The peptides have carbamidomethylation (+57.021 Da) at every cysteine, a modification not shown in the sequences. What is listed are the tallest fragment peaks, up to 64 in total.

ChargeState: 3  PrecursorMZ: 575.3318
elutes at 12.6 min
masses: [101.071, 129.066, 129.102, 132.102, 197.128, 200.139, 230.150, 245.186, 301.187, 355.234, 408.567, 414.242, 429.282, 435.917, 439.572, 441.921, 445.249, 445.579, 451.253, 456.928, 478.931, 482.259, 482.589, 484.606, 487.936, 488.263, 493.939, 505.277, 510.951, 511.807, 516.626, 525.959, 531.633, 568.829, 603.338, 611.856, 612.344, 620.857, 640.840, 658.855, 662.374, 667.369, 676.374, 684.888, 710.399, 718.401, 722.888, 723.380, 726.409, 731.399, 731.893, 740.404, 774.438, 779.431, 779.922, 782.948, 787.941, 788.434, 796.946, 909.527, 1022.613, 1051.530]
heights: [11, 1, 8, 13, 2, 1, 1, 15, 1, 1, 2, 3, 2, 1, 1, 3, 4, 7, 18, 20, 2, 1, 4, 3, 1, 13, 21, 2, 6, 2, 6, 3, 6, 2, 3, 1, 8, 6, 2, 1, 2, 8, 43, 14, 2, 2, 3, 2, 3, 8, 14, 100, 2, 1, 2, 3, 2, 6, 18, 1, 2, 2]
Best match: KATKSKQHLGGSQQLL
Confidence in the match: very high
Alternatives: nothing close
Modified residues: none
Chemical formula: C74H130N24O23
Calculated mass: 1722.9741 Da
Mass error: -0.3 ppm
Explained intensity: 59%
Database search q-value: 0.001
Protein: Semenogelin-2 (SEMG2, Q02383)
Residues: 92-107
Species: Homo sapiens
Observed mass: 1722.974 Da
Peptide ends: one end was not made by the enzyme
Order not shown by the fragments: K1-A2, S5-H8
Identified fragments:
101.071 imm. Q
132.102 y1
200.139 b2
230.150 TK internal
245.186 y2
301.187 b3
355.234 y3-H2O
429.282 b4
511.807 b9(2+)
568.829 b11(2+)
603.338 b12-H2O(2+)
612.344 b12(2+)
667.369 b13-H2O(2+)
676.374 b13(2+)
731.399 b14-H2O(2+)
731.893 b14-NH3(2+)
740.404 b14(2+)
787.941 b15-H2O(2+)
788.434 b15-NH3(2+)
796.946 b15(2+)
909.527 b8
1022.613 b9

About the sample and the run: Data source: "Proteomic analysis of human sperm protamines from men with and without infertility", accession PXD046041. Derived from Homo sapiens. Sample conditions: material: sperm; extract: acid-extracted protamines, gel bands of protamine 1 and 2. Protease for the digest: chymotrypsin. The peptides were measured on Orbitrap Fusion Lumos.